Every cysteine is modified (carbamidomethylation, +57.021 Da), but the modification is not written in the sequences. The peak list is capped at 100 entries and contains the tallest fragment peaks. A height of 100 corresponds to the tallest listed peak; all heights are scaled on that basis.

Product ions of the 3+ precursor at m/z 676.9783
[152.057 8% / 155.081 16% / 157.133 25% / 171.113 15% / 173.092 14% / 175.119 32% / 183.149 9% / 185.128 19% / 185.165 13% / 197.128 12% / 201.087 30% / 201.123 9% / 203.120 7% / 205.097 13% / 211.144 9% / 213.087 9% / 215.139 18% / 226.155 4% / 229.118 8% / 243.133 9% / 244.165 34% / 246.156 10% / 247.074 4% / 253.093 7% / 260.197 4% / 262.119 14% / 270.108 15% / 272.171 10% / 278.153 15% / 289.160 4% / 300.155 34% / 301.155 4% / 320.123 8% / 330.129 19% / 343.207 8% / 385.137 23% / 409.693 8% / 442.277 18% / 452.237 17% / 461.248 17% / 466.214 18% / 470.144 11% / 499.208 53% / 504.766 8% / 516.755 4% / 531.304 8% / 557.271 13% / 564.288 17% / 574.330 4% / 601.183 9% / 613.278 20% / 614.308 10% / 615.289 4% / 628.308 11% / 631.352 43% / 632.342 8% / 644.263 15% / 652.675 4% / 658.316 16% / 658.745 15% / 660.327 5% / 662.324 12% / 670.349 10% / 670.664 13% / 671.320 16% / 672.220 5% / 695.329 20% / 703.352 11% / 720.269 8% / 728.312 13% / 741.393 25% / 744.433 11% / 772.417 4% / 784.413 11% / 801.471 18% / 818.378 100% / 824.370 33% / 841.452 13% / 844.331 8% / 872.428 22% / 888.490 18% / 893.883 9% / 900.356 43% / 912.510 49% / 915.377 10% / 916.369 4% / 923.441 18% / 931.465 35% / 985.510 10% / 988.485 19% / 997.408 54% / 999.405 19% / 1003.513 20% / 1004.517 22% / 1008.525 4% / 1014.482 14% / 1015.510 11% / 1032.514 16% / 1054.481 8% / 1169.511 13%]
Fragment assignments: 278.153 y2; 205.097 y3^2+; 466.214 y4; 613.278 y5; 728.312 y6; 900.356 y8; 997.408 y9; 499.208 y9^2+; 262.119 b2; 531.304 b4; 703.352 b6; 818.378 b7; 409.693 b7^2+; 931.465 b8; 1032.514 b9; 516.755 b9^2+; 1004.517 a9; 270.108 internal PGD; 320.123 internal DFG; 385.137 internal PGDD
Assignment: FNIRGDDLTPGDDFGMMK
Match probability: 0.99
Modified residues: none
Precursor error: +2.4 ppm
Backbone bonds with an ion: 12 of 17
Taxon: Ruegeria pomeroyi
Neutral mass: 2027.913 Da

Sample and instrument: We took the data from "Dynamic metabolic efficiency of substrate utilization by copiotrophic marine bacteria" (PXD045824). The study covers Alteromonas macleodii and Ruegeria pomeroyi DSS-3. Sample conditions: strain: DSS-3; material: cells; medium: glucose + acetate. The peptides result from digestion with trypsin. Instrument of acquisition: Orbitrap Fusion.